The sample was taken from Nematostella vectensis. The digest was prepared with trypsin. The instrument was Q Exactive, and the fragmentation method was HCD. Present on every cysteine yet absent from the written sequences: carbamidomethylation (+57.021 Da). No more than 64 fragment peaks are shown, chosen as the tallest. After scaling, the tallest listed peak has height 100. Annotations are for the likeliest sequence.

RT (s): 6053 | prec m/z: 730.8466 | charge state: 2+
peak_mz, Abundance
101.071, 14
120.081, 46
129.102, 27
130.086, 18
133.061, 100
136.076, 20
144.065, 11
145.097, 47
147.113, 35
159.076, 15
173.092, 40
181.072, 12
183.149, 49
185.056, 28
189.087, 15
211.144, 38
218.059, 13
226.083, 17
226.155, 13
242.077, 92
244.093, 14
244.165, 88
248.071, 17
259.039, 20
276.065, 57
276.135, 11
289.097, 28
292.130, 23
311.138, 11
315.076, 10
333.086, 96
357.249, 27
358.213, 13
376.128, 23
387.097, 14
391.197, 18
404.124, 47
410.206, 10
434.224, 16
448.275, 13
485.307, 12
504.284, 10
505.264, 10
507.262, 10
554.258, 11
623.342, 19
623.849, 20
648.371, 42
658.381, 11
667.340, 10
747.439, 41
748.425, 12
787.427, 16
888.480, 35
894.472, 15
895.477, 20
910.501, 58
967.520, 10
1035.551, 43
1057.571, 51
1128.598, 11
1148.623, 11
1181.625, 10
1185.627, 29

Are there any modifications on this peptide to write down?
Yes. Present: deamidation on N1.

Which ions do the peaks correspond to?
147.113: y_1+ +K | 244.165: y_2+ +P | 357.249: y_3+ +L | 485.307: y_4+ +Q | 648.371: y_5+ +Y | 747.439: y_6+ +V | 910.501: y_7+ +Y | 1057.571: y_8+ +F | 1128.598: y_9+ +A | 1185.627: y_10+ +G | 276.065: b_2+ +N(deam)C | 333.086: b_3+ +G | 404.124: b_4+ +A | 129.102: y_1-H2O+ | 130.086: y_1-NH3+ | 226.155: y_2-H2O+ | 259.039: b_2-NH3+ | 315.076: b_3-H2O+ | 387.097: b_4-NH3+ | 248.071: a_2+ | 376.128: a_4+ | 183.149: internal LP-CO | 211.144: internal LP | 218.059: internal CG | 276.135: internal GAF | 289.097: internal CGA | 292.130: internal YQ | 311.138: internal FY | 391.197: internal VYQ | 410.206: internal FYV | 504.284: internal VYQL | 554.258: internal YVYQ | 101.071: immonium Q | 120.081: immonium F | 136.076: immonium Y

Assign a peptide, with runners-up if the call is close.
{"N(deam)CGAFYVYQLPK": "very high, 99%"}

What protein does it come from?
UMOD/GP2/OIT3-like D8C domain-containing protein (NEMVEDRAFT_v1g239786, A7RPI5), residues 144 to 155 (other genes whose proteins hold it: 6).